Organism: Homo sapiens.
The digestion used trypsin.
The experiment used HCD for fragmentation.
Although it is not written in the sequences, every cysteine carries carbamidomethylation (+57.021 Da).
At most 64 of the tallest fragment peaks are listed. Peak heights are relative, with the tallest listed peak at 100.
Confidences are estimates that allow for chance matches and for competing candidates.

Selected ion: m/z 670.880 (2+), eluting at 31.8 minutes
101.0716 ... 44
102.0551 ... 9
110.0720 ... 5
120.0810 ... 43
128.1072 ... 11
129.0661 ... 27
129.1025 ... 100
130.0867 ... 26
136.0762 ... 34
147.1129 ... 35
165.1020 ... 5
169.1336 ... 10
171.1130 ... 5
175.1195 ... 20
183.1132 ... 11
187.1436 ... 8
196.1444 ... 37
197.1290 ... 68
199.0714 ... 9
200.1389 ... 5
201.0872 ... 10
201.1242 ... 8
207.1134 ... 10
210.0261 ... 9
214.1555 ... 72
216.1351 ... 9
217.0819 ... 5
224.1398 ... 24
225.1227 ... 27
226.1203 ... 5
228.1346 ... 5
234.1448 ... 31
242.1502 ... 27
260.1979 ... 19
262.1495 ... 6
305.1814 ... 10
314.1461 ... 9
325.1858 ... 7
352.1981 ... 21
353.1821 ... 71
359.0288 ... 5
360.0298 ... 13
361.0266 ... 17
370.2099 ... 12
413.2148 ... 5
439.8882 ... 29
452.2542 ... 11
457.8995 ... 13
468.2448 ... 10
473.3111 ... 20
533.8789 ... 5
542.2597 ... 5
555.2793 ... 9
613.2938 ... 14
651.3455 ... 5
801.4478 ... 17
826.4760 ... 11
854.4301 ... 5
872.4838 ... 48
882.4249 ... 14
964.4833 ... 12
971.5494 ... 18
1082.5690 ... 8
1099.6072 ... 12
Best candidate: QIQVAEAQNVLK
Confidence: confident
Close rivals: none
Mods: none; Chemical formula: C58H101N17O19; Monoisotopic mass: 1339.7460 Da; Explained intensity: 56%; Protein match: Dynein axonemal heavy chain 14 (DNAH14, Q0VDD8); Protein's organism: Homo sapiens; Measured neutral mass: 1339.745 Da
Annotation:
a1: 101.0716
E immonium: 102.0551
y1-H2O: 129.1025
y1-NH3: 130.0867
y1: 147.1129
internal VA: 171.1130
internal QV-CO: 200.1389
internal AE: 201.0872
a2: 214.1555
b2-H2O: 224.1398
b2-NH3: 225.1227
internal QV: 228.1346
b2: 242.1502
y2: 260.1979
internal AQN: 314.1461
b3-H2O: 352.1981
b3-NH3: 353.1821
b3: 370.2099
internal AQNV: 413.2148
b4-NH3: 452.2542
y4: 473.3111
b6-H2O: 651.3455
y7: 801.4478
y8: 872.4838
b9-H2O: 964.4833
y9: 971.5494
y10-NH3: 1082.5690
y10: 1099.6072